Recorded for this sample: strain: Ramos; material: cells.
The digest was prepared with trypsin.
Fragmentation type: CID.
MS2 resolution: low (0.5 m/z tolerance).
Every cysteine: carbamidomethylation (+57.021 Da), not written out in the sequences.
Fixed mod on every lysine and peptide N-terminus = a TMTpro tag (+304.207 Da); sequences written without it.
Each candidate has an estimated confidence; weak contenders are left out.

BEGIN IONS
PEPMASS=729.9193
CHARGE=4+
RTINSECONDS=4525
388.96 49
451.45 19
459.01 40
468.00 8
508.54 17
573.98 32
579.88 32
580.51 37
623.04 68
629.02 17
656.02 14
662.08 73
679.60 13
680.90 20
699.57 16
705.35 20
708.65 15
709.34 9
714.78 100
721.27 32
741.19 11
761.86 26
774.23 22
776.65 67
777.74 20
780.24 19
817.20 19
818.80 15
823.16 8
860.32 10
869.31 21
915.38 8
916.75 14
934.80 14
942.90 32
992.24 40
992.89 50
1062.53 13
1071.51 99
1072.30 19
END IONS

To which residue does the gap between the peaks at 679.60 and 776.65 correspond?
That is a gap of 97.05, so it matches proline (P) (residue mass 97.05).

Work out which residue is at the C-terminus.
K, that is, lysine.

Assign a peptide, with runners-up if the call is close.
#1 AAVGEEKDINTFVGTPVEK (0.99)

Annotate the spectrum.
388.96: y(4)(2+), 451.45: y(1), 468.00: y(6)(2+), 580.51: y(2), 679.60: y(3), 705.35: b(8)(2+), 761.86: b(9)(2+), 776.65: y(4), 777.74: y(4) 13C, 818.80: b(10)(2+), 860.32: b(11)-18(2+), 869.31: b(11)(2+), 916.75: y(6)-18, 934.80: y(6), 942.90: b(12)(2+), 992.24: b(13)(2+), 1071.51: b(15)(2+)